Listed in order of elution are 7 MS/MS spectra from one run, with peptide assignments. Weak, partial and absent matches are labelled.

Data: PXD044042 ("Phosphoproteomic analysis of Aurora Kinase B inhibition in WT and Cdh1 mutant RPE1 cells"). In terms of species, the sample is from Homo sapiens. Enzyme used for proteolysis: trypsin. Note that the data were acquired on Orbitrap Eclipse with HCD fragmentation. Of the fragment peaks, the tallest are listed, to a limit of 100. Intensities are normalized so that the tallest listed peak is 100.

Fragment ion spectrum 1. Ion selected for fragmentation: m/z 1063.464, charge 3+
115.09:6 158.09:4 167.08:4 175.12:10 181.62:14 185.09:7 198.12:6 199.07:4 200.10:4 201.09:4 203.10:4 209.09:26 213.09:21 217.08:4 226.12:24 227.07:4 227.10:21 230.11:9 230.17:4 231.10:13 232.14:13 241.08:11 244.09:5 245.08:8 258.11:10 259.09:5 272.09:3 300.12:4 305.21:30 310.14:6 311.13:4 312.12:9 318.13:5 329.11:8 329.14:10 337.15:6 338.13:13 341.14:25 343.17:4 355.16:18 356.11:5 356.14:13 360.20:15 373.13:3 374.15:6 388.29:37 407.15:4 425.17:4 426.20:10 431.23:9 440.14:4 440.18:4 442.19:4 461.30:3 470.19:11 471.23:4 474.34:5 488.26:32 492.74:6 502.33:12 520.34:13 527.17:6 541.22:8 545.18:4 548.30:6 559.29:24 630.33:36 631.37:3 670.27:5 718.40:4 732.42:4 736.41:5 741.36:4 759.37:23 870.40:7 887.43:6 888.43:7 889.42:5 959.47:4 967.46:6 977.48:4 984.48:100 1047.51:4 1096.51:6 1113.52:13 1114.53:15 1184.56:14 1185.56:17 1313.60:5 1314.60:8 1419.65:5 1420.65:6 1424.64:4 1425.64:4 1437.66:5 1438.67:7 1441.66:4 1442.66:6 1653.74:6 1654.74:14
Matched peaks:
175.12 y1
232.14 y2
360.20 y3
431.23 y4
488.26 y5
559.29 y6
630.33 y7
759.37 y8
887.43 y9
984.48 y10
492.74 y10(2+)
1113.52 y11
1184.56 y12
1313.60 y13
1441.66 y14
1653.74 y16
374.15 b3
158.09 y1-NH3
343.17 y3-NH3
471.23 y5-NH3
741.36 y8-H2O
870.40 y9-NH3
967.46 y10-NH3
1424.64 y14-NH3
227.10 b2-H2O
356.14 b3-H2O
1437.66 b11-H3PO4
185.09 int PD-CO
198.12 int PQ-CO
199.07 int ES-H2O
200.10 int AQ
201.09 int EA
203.10 int TE-CO
213.09 int PD
217.08 int ES
226.12 int PQ
230.11 int QE-CO
231.10 int TE
244.09 int DQ
258.11 int QE
300.12 int TES-H2O
311.13 int QEA-H2O
318.13 int TES
329.14 int QEA
337.15 int EPQ-H2O
341.14 int PDQ
355.16 int EPQ
373.13 int DQE
426.20 int AEPQ
470.19 int PDQE
541.22 int PDQEA
670.27 int PDQEAE
305.21 intact tag
1114.53 y11 M+1
1185.56 y12 M+1
1425.64 y14-NH3 M+1
1438.67 b11-H3PO4 M+1
1442.66 y14 M+1
Assignment: [+42.0106]-TTESGSDSES[+79.9663]K[+304.2071]PDQEAEPQEAAGAQGR
Posterior probability: 0.30
Alternative assignments: [+42.0106]-TTESGS[+79.9663]DSESK[+304.2071]PDQEAEPQEAAGAQGR (0.30); [+42.0106]-TTESGSDS[+79.9663]ESK[+304.2071]PDQEAEPQEAAGAQGR (0.25); [+42.0106]-TTES[+79.9663]GSDSESK[+304.2071]PDQEAEPQEAAGAQGR (0.10)

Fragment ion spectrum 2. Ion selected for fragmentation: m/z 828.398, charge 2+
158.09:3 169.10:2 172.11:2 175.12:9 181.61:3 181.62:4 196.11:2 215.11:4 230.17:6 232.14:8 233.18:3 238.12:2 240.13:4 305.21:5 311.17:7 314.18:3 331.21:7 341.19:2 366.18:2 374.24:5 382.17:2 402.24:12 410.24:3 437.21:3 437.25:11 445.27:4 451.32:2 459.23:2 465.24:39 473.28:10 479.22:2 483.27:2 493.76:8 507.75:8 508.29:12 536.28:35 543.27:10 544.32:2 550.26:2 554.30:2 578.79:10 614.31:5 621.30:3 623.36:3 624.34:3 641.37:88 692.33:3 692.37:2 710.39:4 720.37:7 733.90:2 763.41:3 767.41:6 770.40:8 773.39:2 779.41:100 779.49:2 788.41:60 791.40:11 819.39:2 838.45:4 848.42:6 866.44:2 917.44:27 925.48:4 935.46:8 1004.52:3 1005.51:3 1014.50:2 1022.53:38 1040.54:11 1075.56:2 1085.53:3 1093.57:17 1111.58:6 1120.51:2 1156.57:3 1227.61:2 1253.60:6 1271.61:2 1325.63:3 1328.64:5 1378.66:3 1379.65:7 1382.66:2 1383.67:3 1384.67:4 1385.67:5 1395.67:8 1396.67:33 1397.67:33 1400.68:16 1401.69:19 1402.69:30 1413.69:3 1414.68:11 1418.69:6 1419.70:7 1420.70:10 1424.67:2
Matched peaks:
175.12 y1
232.14 y2
331.21 y3
402.24 y4
473.28 y5
544.32 y6
641.37 y7
1120.51 y12
465.24 b1
536.28 b2
720.37 b4
791.40 b5
848.42 b6
1424.67 b12
158.09 y1-NH3
215.11 y2-NH3
314.18 y3-NH3
624.34 y7-NH3
710.39 y8-H3PO4
767.41 y9-H3PO4
838.45 y10-H3PO4
925.48 y11-H3PO4
1022.53 y12-H3PO4
1093.57 y13-H3PO4
773.39 b5-H2O
917.44 b7-H3PO4
1014.50 b8-H3PO4
1085.53 b9-H3PO4
1156.57 b10-H3PO4
1227.61 b11-H3PO4
437.25 a1
508.29 a2
692.37 a4
763.41 a5
779.41 parent-H3PO4(2+)
819.39 parent-H2O(2+)
169.10 int AP
240.13 int PAA
311.17 int PAAA
410.24 int PAAAV
305.21 intact tag
Assignment: [+304.2071]-C[+57.0215]APSAGS[+79.9663]PAAAVGR
Posterior probability: 0.99
Elemental formula: C59[13C]7H112N19[15N]2O24PS
Stretches of unproven order: P3-S4

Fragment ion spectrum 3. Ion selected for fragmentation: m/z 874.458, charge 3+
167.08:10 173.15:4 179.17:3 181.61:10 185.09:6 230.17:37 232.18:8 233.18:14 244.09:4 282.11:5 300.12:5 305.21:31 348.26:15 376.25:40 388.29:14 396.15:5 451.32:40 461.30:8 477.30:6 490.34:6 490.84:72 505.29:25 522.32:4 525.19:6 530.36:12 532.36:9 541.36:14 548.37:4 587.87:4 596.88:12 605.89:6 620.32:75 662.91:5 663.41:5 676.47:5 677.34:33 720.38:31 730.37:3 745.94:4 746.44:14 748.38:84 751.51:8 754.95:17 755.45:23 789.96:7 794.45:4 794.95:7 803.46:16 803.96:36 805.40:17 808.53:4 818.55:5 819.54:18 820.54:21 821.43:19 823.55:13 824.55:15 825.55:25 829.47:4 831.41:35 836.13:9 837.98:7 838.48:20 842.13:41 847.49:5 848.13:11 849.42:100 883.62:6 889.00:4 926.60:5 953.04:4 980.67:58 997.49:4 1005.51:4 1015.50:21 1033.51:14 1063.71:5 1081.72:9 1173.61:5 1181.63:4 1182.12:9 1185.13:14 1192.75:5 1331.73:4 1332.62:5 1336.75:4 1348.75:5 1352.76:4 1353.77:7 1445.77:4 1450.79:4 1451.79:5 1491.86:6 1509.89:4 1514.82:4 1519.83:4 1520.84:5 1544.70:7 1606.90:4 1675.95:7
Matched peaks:
451.32 y1
883.62 y2
980.67 y3
490.84 y3(2+)
1081.72 y4
541.36 y4(2+)
605.89 y5(2+)
662.91 y6(2+)
376.25 b1
505.29 b2
620.32 b3
677.34 b4
748.38 b5
849.42 b6
1033.51 b8
1063.71 y4-H2O
532.36 y4-H2O(2+)
1192.75 y5-H2O
596.88 y5-H2O(2+)
745.94 y8-H3PO4(2+)
837.98 y10-H3PO4(2+)
730.37 b5-H2O
831.41 b6-H2O
1015.50 b8-H2O
348.26 a1
477.30 a2
720.38 a5
821.43 a6
1005.51 a8
167.08 int PS-H2O
185.09 int PS
244.09 int NE
530.36 int PK[+304.2071]
305.21 intact tag
663.41 y6(2+) M+1
Assignment: [+304.2071]-AEDGATPSPS[+79.9663]NETPK[+304.2071]K[+304.2071]
Posterior probability: 0.50
Alternative assignments: [+304.2071]-AEDGATPS[+79.9663]PSNETPK[+304.2071]K[+304.2071] (0.45)

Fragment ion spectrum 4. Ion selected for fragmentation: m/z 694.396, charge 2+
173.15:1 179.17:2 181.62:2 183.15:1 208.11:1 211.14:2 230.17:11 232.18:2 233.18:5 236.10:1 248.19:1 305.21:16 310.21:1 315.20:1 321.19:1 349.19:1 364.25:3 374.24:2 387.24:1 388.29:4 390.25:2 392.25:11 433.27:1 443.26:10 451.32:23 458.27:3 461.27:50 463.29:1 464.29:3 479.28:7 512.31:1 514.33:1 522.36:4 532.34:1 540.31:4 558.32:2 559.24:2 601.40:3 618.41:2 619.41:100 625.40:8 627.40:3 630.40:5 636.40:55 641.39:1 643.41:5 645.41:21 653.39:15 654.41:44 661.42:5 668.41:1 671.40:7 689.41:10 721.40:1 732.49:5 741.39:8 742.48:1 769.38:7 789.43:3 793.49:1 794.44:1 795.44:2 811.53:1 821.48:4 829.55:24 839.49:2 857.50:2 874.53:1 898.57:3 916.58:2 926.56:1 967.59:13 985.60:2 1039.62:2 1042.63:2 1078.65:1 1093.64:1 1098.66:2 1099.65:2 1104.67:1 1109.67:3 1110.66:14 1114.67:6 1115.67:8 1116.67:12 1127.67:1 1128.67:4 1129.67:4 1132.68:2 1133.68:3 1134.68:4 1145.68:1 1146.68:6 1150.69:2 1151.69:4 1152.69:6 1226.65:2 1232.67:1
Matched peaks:
451.32 y1
522.36 y2
619.41 y3
732.49 y4
829.55 y5
392.25 b1
559.24 b2
769.38 b4
601.40 y3-H2O
898.57 y6-H3PO4
461.27 b2-H3PO4
558.32 b3-H3PO4
671.40 b4-H3PO4
839.49 b6-H3PO4
364.25 a1
741.39 a4
645.41 parent-H3PO4(2+)
183.15 int PL-CO
211.14 int PL
305.21 intact tag
Assignment: [+304.2071]-SS[+79.9663]PLPAK[+304.2071]
Posterior probability: 0.95
Elemental formula: C47[13C]14H105N10[15N]4O19P
Stretches of unproven order: none

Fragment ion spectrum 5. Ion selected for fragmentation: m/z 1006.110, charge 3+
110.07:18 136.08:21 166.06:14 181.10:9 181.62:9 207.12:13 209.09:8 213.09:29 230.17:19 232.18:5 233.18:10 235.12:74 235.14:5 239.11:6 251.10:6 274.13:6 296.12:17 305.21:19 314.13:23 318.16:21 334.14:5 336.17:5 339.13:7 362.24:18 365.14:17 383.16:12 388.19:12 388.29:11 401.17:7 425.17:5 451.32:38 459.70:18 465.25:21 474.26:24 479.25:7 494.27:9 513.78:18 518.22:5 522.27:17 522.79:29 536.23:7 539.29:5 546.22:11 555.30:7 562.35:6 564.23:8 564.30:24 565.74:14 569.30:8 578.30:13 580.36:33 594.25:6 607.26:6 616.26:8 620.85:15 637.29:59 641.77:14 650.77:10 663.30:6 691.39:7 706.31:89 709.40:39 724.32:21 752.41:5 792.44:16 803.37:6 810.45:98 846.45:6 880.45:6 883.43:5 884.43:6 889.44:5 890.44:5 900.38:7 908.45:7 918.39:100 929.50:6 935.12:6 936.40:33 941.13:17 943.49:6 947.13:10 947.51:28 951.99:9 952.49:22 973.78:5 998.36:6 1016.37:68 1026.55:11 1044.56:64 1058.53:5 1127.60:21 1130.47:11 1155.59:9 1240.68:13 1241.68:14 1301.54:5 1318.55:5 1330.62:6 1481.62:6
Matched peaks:
451.32 y1
580.36 y2
709.40 y3
810.45 y4
947.51 y5
474.26 y5(2+)
1044.56 y6
522.79 y6(2+)
362.24 b1
522.27 b2
637.29 b3
1016.37 b6
562.35 y2-H2O
691.39 y3-H2O
792.44 y4-H2O
929.50 y5-H2O
465.25 y5-H2O(2+)
1026.55 y6-H2O
513.78 y6-H2O(2+)
1127.60 y7-H3PO4
564.30 y7-H3PO4(2+)
1240.68 y8-H3PO4
620.85 y8-H3PO4(2+)
951.99 y14-H3PO4(2+)
706.31 b4-H3PO4
803.37 b5-H3PO4
918.39 b6-H3PO4
998.36 b6-H2O
1130.47 b8-H3PO4
1318.55 b10-H3PO4
1481.62 b11-H3PO4
494.27 a2
207.12 int PH-CO
213.09 int PD
235.12 int PH
239.11 int HT
251.10 int SY
296.12 int PDT-H2O
314.13 int PDT
318.16 int PHT-H2O
336.17 int PHT
401.17 int PDTS
425.17 int PDPD
564.23 int PDTSY
594.25 int PHTEE
663.30 int PDTSYV
110.07 Imm-H
136.08 Imm-Y
305.21 intact tag
1241.68 y8-H3PO4 M+1
Assignment: [+304.2071]-GC[+57.0215]DS[+79.9663]PDPDTSYVLT[+79.9663]PHTEEK[+304.2071]
Posterior probability: 0.99
Elemental formula: C110[13C]14H194N26[15N]4O50P2S
Stretches of unproven order: S4-D6, P7-T14

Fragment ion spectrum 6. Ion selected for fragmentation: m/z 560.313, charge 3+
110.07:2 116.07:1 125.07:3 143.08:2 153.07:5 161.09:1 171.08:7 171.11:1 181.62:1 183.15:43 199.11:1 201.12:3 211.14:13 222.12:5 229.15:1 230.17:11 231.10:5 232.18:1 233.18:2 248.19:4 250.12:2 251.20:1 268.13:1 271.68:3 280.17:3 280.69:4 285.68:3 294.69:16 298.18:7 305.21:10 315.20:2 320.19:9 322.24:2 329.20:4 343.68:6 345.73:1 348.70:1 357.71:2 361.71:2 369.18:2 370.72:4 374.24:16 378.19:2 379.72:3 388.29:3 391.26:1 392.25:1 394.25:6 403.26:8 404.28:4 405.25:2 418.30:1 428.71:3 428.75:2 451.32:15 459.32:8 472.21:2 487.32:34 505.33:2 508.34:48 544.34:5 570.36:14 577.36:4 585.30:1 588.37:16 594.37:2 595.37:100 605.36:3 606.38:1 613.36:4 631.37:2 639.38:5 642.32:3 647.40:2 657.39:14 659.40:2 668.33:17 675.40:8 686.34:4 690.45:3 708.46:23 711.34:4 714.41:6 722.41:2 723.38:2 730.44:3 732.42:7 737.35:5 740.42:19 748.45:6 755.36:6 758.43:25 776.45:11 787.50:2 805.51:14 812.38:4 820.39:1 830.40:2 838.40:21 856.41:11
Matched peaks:
451.32 y1
508.34 y2
595.37 y3
708.46 y4
805.51 y5
403.26 y5(2+)
472.21 b1
585.30 b2
686.34 b3
577.36 y3-H2O
690.45 y4-H2O
345.73 y4-H2O(2+)
787.50 y5-H2O
394.25 y5-H2O(2+)
487.32 b2-H3PO4
588.37 b3-H3PO4
668.33 b3-H2O
675.40 b4-H3PO4
755.36 b4-H2O
776.45 b5-H3PO4
856.41 b5-H2O
171.11 int TP-CO
183.15 int PL-CO
199.11 int TP
201.12 int LS
211.14 int PL
280.17 int PLS-H2O
298.18 int PLS
305.21 intact tag
Assignment: [+304.2071]-S[+79.9663]ITSTPLSGK[+304.2071]
Posterior probability: 0.98
Elemental formula: C58[13C]14H126N13[15N]4O25P
Stretches of unproven order: S4-T5

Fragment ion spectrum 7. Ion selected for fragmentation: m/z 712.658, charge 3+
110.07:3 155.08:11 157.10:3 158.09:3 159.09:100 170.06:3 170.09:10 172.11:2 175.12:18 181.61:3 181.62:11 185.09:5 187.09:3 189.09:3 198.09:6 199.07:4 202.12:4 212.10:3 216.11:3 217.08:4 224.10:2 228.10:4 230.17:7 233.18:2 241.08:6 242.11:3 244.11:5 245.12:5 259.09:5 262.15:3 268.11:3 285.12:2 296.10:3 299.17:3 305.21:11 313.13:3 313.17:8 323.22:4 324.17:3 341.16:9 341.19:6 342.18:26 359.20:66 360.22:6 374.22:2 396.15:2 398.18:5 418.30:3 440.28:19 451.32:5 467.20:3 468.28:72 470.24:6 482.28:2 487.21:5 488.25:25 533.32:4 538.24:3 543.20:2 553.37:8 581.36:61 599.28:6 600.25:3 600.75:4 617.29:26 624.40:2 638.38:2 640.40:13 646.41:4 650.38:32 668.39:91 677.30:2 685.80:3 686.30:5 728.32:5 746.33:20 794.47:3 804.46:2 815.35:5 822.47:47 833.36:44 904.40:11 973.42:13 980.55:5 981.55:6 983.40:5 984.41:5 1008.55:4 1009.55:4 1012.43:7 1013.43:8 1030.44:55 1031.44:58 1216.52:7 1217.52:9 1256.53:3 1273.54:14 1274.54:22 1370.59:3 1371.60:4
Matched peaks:
175.12 y1
262.15 y2
359.20 y3
488.25 y4
617.29 y5
746.33 y6
833.36 y7
904.40 y8
468.28 b1
581.36 b2
668.39 b3
822.47 b5
1008.55 b6
158.09 y1-NH3
245.12 y2-NH3
341.19 y3-H2O
342.18 y3-NH3
470.24 y4-H2O
599.28 y5-H2O
728.32 y6-H2O
815.35 y7-H2O
973.42 y9-H3PO4
487.21 y9-H3PO4(2+)
1030.44 y10-H3PO4
1216.52 y11-H3PO4
1273.54 y12-H3PO4
1370.59 y13-H3PO4
685.80 y13-H3PO4(2+)
650.38 b3-H2O
804.46 b5-H2O
440.28 a1
553.37 a2
640.40 a3
794.47 a5
980.55 a6
155.08 int PG
157.10 int SP-CO
185.09 int SP
189.09 int SE-CO
199.07 int SE-H2O
216.11 int GW-CO
217.08 int SE
224.10 int SPG-H2O
241.08 int EE-H2O
242.11 int SPG
244.11 int GW
259.09 int EE
341.16 int PGW
398.18 int PGWG
159.09 Imm-W
305.21 intact tag
981.55 a6 M+1
1009.55 b6 M+1
1031.44 y10-H3PO4 M+1
1217.52 y11-H3PO4 M+1
1371.60 y13-H3PO4 M+1
Assignment: [+304.2071]-YLSPGWGS[+79.9663]ASEEEPSR
Posterior probability: 0.99
Elemental formula: C84[13C]7H136N21[15N]2O34P
Stretches of unproven order: P4-G5, G7-S8